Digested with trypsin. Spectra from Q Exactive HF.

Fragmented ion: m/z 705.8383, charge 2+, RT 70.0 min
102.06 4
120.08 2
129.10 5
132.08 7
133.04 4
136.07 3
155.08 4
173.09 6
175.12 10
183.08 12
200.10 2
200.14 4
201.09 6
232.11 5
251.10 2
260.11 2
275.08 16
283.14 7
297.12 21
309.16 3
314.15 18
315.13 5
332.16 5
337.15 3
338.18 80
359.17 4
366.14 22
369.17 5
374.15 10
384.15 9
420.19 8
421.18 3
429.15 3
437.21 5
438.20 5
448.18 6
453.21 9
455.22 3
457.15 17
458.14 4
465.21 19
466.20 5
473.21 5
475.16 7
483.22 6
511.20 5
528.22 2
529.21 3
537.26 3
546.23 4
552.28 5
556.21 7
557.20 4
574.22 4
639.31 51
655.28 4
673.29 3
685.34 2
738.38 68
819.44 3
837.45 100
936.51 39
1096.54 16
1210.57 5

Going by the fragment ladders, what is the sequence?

For precursor m/z 705.8383 and charge 2+: neutral mass 1409.662 Da.

y series, C-terminal residue first, counted from water plus a proton (19.018):
y1 175.12: +156.10 = R
y2 338.18: +163.06 = Y
y3 453.21: +115.03 = D
y4 552.28: +99.07 = V
y5 639.31: +87.03 = S
y6 738.38: +99.07 = V
y7 837.45: +99.07 = V
y8 936.51: +99.06 = V
y9 1096.54: +160.03 = C(+57.02)
From the end of the y ladder to the whole peptide (MH+): 314.13 = possibly Q + W

b series from the N-terminal end, starting value H+ (1.007):
b2 201.09: +200.08 = possibly A + E
b3 315.13: +114.04 = N
b4 475.16: +160.03 = C(+57.02)
b5 574.22: +99.06 = V
b6 673.29: +99.07 = V

Sequence with mass gaps: <gap 200.08>NC[Carbamidomethyl]VVVSVDYR.

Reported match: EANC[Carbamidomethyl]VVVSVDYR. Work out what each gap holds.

200.08 = EA (calculated 200.080)
Whole peptide: calculated 1409.661 Da, measured 1409.662.

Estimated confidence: firm
Peak annotations: {"175.12": "y(1)", "338.18": "y(2)", "453.21": "y(3)", "552.28": "y(4)", "639.31": "y(5)", "738.38": "y(6)", "837.45": "y(7)", "936.51": "y(8)", "1096.54": "y(9)", "201.09": "b(2)", "315.13": "b(3)", "475.16": "b(4)", "574.22": "b(5)", "673.29": "b(6)", "183.08": "b(2)-H2O", "297.12": "b(3)-H2O", "457.15": "b(4)-H2O", "556.21": "b(5)-H2O", "557.20": "b(5)-NH3", "655.28": "b(6)-H2O", "102.06": "a(1)", "173.09": "a(2)", "546.23": "a(5)", "232.11": "int. C[Carbamidomethyl]V-CO", "260.11": "int. C[Carbamidomethyl]V", "275.08": "int. NC[Carbamidomethyl]", "359.17": "int. C[Carbamidomethyl]VV", "133.04": "imm C(cam)", "136.07": "imm Y"}